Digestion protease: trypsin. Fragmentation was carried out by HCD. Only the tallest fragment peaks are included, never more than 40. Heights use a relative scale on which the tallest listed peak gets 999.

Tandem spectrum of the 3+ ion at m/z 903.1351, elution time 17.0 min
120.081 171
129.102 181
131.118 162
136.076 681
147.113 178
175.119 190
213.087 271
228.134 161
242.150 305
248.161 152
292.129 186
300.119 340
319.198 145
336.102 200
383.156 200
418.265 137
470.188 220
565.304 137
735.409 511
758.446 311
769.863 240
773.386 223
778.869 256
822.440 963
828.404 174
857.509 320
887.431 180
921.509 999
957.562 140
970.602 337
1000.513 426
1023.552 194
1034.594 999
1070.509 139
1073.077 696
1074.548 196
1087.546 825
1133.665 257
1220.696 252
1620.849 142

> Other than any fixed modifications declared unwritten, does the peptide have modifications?
Yes. Modification(s): oxidation on M4 and oxidation on M22.

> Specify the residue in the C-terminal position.
Lysine, symbol K.

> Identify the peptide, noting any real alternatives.
TGPM(ox)KEINLSPDSTSVIVSGLM(ox)VATK
Reliability: secure, 99%
Next best: none close

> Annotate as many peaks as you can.
129.102	y1-H2O
147.113	y1
213.087	int. PD
228.134	a3
248.161	y2
300.119	int. SPD
319.198	y3
418.265	y4
565.304	y5
735.409	y7
758.446	y8-CH4SO
773.386	b7
778.869	b15-H2O++
822.440	y8
828.404	b16-H2O++
857.509	y9-CH4SO
887.431	b8
921.509	y9
1000.513	b9
1023.552	b10-CH4SO
1034.594	y10
1087.546	b10
1133.665	y11
1220.696	y12
1620.849	y16

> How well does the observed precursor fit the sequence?
The theoretical m/z is 903.1346, which gives an error of +0.6 ppm.

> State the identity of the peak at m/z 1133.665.
The peak at m/z 1133.665 belongs to y11, i.e. the last 11 residues (VIVSGLMVATK), charge 1+.

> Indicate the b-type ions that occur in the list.
b7, b8, b9 and b10.